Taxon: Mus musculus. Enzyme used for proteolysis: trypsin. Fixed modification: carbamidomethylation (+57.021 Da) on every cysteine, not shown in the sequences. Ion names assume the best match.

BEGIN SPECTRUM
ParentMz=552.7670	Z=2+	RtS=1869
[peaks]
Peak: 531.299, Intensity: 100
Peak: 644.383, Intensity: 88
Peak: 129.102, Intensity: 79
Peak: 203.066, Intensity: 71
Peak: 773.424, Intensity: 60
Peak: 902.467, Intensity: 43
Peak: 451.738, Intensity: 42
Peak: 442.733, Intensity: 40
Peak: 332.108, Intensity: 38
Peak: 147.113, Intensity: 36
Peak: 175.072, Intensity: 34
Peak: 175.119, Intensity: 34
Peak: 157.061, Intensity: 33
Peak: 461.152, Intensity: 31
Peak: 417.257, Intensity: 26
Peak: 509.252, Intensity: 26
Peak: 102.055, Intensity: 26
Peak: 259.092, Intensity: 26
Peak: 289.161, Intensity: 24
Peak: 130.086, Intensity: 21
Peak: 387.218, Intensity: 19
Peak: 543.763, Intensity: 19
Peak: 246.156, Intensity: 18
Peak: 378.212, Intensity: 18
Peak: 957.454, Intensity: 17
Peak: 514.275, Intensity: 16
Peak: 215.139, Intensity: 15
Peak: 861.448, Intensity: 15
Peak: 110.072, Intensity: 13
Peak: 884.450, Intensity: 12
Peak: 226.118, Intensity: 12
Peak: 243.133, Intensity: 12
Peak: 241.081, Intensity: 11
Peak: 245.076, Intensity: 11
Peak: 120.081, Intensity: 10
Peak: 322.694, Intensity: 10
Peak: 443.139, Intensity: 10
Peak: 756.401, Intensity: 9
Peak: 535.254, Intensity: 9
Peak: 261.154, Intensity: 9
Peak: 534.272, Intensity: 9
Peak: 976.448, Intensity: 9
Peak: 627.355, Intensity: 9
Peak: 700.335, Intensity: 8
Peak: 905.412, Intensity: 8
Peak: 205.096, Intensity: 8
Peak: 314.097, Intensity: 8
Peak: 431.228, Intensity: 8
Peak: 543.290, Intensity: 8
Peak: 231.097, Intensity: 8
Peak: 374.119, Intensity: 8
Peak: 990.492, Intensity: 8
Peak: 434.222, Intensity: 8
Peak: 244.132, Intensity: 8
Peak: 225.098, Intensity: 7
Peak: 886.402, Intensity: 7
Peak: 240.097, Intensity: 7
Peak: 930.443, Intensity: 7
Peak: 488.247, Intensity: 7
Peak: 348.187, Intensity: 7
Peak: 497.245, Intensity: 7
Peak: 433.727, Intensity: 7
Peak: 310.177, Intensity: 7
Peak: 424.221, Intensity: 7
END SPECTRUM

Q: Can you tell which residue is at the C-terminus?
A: Arginine, i.e. R.

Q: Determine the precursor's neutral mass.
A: Subtract 1.00728 from the m/z and multiply the result by 2: 1103.519 Da.

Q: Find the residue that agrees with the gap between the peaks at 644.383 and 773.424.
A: The step is 129.041; glutamate (E) has residue mass 129.043 and matches it.

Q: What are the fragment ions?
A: immonium E (102.055) | a2 (175.072) | y1 (175.119) | b2 (203.066) | EI-CO internal (215.139) | EE-CO internal (231.097) | EE-H2O internal (241.081) | EI internal (243.133) | DE internal (245.076) | EE internal (259.092) | y2 (289.161) | b3-H2O (314.097) | y5++ (322.694) | b3 (332.108) | DEE internal (374.119) | y6-H2O++ (378.212) | y6++ (387.218) | y3 (417.257) | y7-H2O++ (442.733) | b4-H2O (443.139) | y7++ (451.738) | b4 (461.152) | y8++ (509.252) | y4-NH3 (514.275) | y4 (531.299) | prec-H2O++ (543.763) | y5-NH3 (627.355) | y5 (644.383) | y6-NH3 (756.401) | y6 (773.424) | y7-H2O (884.450) | y7 (902.467)

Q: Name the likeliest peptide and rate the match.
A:
* SDEEINKNR 99%

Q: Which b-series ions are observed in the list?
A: b2, b3 and b4.

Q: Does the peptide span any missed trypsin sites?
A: 1 missed: after K7.

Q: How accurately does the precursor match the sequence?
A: Error in ppm: -1.1 (calculated m/z 552.7676).

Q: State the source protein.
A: Solute carrier family 12 member 3 (Slc12a3, P59158), residues 923 to 931.